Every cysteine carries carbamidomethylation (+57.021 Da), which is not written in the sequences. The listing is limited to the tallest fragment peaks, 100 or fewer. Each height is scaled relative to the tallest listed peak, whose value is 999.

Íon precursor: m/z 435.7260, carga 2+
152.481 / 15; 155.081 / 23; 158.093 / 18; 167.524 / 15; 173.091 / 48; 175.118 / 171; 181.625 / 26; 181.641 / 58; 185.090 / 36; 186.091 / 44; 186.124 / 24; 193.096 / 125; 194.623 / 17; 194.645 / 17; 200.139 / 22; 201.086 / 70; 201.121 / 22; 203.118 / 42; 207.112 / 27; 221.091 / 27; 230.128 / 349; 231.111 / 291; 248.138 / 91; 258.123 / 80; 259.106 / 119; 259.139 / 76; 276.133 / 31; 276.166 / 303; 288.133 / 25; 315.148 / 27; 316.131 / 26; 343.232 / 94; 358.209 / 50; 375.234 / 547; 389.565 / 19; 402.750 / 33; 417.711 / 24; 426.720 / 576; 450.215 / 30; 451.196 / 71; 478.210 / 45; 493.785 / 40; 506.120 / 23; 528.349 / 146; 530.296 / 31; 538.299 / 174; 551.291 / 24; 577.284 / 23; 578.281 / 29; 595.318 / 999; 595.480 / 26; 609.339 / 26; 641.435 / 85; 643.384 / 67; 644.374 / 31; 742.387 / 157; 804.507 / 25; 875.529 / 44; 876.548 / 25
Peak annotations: y1-NH3 = 158.093, y1 = 175.118, internal GY-CO = 193.096, internal VT = 201.121, internal GY = 221.091, a2 = 248.138, b2-H2O = 258.123, b2-NH3 = 259.106, y2-NH3 = 259.139, b2 = 276.133, y2 = 276.166, b3-H2O = 315.148, b3-NH3 = 316.131, y3-NH3 = 358.209, y3 = 375.234, prec-H2O²⁺ = 426.720, b4-H2O = 478.210, y4 = 538.299, y5 = 595.318, y6 = 742.387
Sequences that fit:
#1 QFGYVTR 99%
PTMs: none
Elemental formula: C40H59N11O11
Theoretical neutral mass: 869.4396 Da
Precursor error: -2.4 ppm
Protein: Lysine-specific permease (LYP1, P32487)
Organism: Saccharomyces cerevisiae
Precursor neutral mass: 869.437 Da
Residues whose order the peaks leave open: none

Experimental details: Species of origin: Saccharomyces cerevisiae. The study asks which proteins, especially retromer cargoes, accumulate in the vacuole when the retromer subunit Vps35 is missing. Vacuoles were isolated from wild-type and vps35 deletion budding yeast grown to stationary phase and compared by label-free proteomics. Experimental condition: strain: BY4741; material: isolated vacuoles; genotype: vps35 deletion; time: stationary phase. Digested with trypsin. Acquisition: HCD on Orbitrap Eclipse.